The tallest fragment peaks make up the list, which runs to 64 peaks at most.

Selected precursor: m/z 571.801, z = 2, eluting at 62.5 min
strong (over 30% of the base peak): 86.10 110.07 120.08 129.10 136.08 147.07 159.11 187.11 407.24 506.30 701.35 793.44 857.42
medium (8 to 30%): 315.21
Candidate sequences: {"VSVGVMYM(+15.99)IK": "50%", "VSVGVM(+15.99)YMIK": "40%"}
The site of the modification is ambiguous.
Protein's organism: Streptococcus pneumoniae
Ions assigned (first sequence): 407.24: y3, 701.35: y5, 857.42: y7, 187.11: b2, 129.10: y1-H2O, 159.11: a2, 86.10: immonium L/I, 136.08: immonium Y

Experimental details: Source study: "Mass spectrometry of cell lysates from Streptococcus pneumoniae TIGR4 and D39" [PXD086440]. The study's record names Streptococcus pneumoniae TIGR4 and Streptococcus pneumoniae D39. Cell lysates of Streptococcus pneumoniae strains TIGR4, a TIGR4 prp deletion mutant and D39 were fractionated by size-exclusion chromatography to identify an unknown protease. Protein bands from SDS-PAGE of the collected fractions were excised and identified by LC-MS/MS. Sample details: strain: TIGR4; genotype: wild type; material: cell lysate; extract: size-exclusion fractions 4-5, >10 kDa, SDS-PAGE band. Proteolytic enzyme: trypsin. Measured on Q Exactive HF.